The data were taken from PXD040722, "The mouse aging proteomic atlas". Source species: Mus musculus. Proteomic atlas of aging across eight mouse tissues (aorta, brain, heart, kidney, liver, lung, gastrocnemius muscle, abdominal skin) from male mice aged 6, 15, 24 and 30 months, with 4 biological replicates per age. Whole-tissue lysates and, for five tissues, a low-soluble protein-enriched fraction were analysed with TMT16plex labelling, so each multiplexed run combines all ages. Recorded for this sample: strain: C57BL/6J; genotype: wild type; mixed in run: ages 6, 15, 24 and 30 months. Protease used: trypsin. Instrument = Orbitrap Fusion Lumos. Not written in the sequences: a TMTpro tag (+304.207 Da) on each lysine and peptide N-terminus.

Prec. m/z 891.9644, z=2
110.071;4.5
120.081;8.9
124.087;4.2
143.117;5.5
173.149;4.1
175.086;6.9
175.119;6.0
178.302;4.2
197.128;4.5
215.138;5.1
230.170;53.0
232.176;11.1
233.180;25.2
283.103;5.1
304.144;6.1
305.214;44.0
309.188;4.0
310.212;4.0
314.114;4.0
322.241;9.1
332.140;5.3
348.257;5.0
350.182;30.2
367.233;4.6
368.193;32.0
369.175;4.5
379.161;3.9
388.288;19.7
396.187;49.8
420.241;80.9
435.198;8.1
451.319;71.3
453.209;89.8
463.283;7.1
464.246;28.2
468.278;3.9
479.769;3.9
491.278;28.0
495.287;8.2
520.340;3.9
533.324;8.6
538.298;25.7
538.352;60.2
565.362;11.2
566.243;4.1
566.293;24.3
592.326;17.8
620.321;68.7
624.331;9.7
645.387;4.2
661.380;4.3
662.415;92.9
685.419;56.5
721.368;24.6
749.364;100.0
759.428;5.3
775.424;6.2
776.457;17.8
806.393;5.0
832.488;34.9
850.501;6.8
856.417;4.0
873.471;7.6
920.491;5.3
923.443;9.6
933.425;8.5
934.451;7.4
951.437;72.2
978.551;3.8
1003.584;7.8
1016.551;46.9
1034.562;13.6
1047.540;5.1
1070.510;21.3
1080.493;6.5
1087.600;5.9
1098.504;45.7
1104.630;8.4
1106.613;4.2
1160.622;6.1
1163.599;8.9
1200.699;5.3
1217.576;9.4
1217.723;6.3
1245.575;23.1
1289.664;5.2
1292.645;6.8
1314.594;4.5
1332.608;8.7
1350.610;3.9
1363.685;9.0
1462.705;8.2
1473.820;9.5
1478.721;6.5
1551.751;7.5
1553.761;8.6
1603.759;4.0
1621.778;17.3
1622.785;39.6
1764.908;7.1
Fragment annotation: b4 = 749.364, b1 = 420.241, b5 = 951.437, y1 = 451.319, b3 = 620.321, y2 = 538.352, y3 = 685.419, y5-H2O = 1016.551, b6 = 1098.504, cleaved tag = 305.214, y4 = 832.488, b2 = 491.278, a4 = 721.368, b7 = 1245.575, a6 = 1070.510, a3 = 592.326, y5 = 1034.562, a5 = 923.443, a7 = 1217.576, y8 = 1363.685, immonium F = 120.081, y6 = 1163.599, b8 = 1332.608, b5-H2O = 933.425, a2 = 463.283, y7 = 1292.645, b6-H2O = 1080.493, b8-H2O = 1314.594, y2-H2O = 520.340
Peptide call: DAEEW[Oxidation]FFSK - highly likely
Modifications: oxidation on W5
Precursor mass error: +1.2 ppm
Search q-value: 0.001
Protein: Keratin, type I cytoskeletal 14 (Krt14, Q61781)
Species: Mus musculus
Residues the ladder does not order: none